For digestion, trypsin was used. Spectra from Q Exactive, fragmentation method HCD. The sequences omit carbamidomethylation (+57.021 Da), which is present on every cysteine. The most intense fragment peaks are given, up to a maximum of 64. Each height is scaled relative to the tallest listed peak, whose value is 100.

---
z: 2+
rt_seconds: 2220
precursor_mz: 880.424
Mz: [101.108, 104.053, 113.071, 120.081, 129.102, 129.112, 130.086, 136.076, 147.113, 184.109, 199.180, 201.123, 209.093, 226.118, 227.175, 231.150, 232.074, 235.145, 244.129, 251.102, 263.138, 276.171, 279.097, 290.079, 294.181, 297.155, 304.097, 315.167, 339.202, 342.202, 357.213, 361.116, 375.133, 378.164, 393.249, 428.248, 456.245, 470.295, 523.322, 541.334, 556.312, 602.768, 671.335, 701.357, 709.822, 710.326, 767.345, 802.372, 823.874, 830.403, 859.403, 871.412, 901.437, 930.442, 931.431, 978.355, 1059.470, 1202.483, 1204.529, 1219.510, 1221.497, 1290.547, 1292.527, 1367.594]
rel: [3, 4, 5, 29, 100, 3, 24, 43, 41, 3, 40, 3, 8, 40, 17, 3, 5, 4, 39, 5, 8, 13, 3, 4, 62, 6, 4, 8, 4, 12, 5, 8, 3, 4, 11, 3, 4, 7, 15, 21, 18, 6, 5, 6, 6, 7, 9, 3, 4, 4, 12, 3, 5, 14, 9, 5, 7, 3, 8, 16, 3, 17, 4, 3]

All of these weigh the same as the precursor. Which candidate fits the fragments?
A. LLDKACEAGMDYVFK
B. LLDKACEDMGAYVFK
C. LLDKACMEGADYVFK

A, sequence LLDKACEAGMDYVFK. How many b and y ions does each candidate match? 24 for A, 20 for B and 19 for C.

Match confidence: 0.99
Assignments:
imm. K 101.108
imm. M 104.053
imm. F 120.081
y1-H2O 129.102
y1-NH3 130.086
imm. Y 136.076
y1 147.113
a2 199.180
b2 227.175
internal AC 232.074
internal YV-CO 235.145
internal DK 244.129
internal DY-CO 251.102
internal YV 263.138
y2-H2O 276.171
internal DY 279.097
internal CE 290.079
y2 294.181
internal GMD 304.097
internal DKA 315.167
b3 342.202
internal LDK 357.213
internal ACE 361.116
internal AGMD 375.133
internal DYV 378.164
y3 393.249
internal LDKA 428.248
b4 470.295
b5-H2O 523.322
b5 541.334
y4 556.312
b11(2+) 602.768
y5 671.335
b6 701.357
y12(2+) 709.822
y12(2+) M+1 710.326
y13(2+) 767.345
y6 802.372
y14(2+) 823.874
b7 830.403
y7 859.403
prec-H2O(2+) 871.412
b8 901.437
y8 930.442
y9 1059.470
y10-NH3 1202.483
b11 1204.529
y10 1219.510
y11 1290.547
b12 1367.594